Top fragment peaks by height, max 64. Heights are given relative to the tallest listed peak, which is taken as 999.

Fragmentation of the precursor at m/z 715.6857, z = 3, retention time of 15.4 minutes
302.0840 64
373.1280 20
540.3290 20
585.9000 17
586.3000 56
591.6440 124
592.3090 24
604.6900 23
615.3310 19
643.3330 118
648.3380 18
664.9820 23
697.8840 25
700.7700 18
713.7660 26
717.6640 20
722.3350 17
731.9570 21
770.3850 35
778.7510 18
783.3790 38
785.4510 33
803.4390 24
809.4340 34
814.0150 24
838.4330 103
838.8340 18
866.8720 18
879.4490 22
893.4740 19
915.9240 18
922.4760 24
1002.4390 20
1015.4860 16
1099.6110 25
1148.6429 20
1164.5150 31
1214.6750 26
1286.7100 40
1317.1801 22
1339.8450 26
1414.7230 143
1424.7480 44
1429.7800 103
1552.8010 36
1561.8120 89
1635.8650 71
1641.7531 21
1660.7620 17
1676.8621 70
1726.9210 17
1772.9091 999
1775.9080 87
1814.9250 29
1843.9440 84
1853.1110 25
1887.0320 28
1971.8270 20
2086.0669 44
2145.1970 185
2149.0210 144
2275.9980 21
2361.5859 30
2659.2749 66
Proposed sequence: GDEAPNFEANTTIGRIRFH, fairly confident, 90%
Modified residues: none
Chemical formula: C93H141N29O30
Calculated monoisotopic mass: 2144.0399 Da
Explained intensity: 37%
Bonds covered: 6 of 18
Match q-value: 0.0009
Explained peaks:
y6: 785.45
y10: 1214.68
y13: 1561.81
y14++: 838.43
y15: 1772.91
y16: 1843.94
y16++: 922.48

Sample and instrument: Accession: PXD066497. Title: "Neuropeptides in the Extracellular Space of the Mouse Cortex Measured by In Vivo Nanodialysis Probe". The biological material was derived from Mus musculus. The peptides under study were measured in the absence of a protease digestion step. Measured on timsTOF Pro.